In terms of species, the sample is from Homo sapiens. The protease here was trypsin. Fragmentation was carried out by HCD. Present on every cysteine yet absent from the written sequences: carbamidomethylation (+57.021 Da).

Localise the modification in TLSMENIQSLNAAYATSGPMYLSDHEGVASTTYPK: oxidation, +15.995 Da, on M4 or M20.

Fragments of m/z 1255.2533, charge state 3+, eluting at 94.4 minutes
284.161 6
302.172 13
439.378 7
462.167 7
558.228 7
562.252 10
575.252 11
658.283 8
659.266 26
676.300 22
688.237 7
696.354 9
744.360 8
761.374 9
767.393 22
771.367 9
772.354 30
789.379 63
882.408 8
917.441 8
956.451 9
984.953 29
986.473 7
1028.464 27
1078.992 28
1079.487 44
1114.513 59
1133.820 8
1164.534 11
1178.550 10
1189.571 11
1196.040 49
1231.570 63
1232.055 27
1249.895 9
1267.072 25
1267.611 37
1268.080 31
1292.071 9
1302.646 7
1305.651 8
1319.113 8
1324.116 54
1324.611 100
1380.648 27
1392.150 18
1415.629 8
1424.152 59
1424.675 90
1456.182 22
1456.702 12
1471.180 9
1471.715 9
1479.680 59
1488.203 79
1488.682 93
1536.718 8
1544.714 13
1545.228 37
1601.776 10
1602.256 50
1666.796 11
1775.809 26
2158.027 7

Assigned site M20: TLSMENIQSLNAAYATSGPM(+15.99)YLSDHEGVASTTYPK. M20 accounts for b7 at 789.379, y23++ at 1231.570 and y28++ at 1488.203, which M4 cannot do.

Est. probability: 0.99
Peak identities: 696.354 -> y6 | 767.393 -> y7 +A | 1189.571 -> y11 | 956.451 -> y17++ | 984.953 -> y18++ +G | 1028.464 -> y19++ +S | 1078.992 -> y20++ +T | 1114.513 -> y21++ +A | 1196.040 -> y22++ +Y | 1231.570 -> y23++ +A | 1267.072 -> y24++ +A | 1324.116 -> y25++ +N | 1380.648 -> y26++ +L | 1424.152 -> y27++ +S | 1488.203 -> y28++ +Q | 1544.714 -> y29++ +I | 1601.776 -> y30++ +N | 302.172 -> b3 +TLS | 562.252 -> b5 +ME | 676.300 -> b6 +N | 789.379 -> b7 +I | 917.441 -> b8 +Q | 1302.646 -> b12 | 1536.718 -> b14 +AY | 744.360 -> y14-NH3++ | 1415.629 -> y27-NH3++ | 1456.182 -> y28-CH4SO++ | 1479.680 -> y28-NH3++ | 284.161 -> b3-H2O | 658.283 -> b6-H2O | 659.266 -> b6-NH3 | 771.367 -> b7-H2O | 772.354 -> b7-NH3 | 986.473 -> b9-H2O | 462.167 -> internal SMEN | 1079.487 -> y20++ M+1 | 1324.611 -> y25++ M+1 | 1545.228 -> y29++ M+1